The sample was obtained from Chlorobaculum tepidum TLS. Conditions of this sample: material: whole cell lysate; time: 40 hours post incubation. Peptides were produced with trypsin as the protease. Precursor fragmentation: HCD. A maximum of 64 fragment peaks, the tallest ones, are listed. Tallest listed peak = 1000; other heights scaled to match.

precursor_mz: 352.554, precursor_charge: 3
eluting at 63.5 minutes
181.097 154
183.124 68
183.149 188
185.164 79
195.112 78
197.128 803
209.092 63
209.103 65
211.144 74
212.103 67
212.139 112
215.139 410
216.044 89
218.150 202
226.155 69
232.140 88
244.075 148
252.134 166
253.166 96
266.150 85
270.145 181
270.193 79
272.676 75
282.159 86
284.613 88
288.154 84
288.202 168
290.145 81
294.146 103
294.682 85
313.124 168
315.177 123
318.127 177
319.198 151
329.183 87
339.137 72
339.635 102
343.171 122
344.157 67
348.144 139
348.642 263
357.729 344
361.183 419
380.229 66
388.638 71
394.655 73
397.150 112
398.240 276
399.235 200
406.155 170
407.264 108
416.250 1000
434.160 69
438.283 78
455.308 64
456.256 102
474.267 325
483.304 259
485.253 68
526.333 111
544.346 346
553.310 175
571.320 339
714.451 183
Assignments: 215.14: a2, 218.15: y2, 252.13: int PTA-H2O, 270.15: int PTA, 272.68: y5++, 319.20: y3, 357.73: y7++, 398.24: y4-H2O, 407.26: y8++, 416.25: y4, 526.33: y5-H2O, 544.35: y5, 714.45: y7
Candidate peptides:
1. EIVGIKPTAK (prob. 99%)
PTMs: none; Calculated monoisotopic mass: 1054.6386 Da; Share of listed intensity explained: 34%; Cleavages seen: 6 of 9; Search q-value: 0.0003; Protein's organism: Chlorobaculum tepidum; Precursor neutral mass: 1054.640 Da; Specificity: one end was not made by the enzyme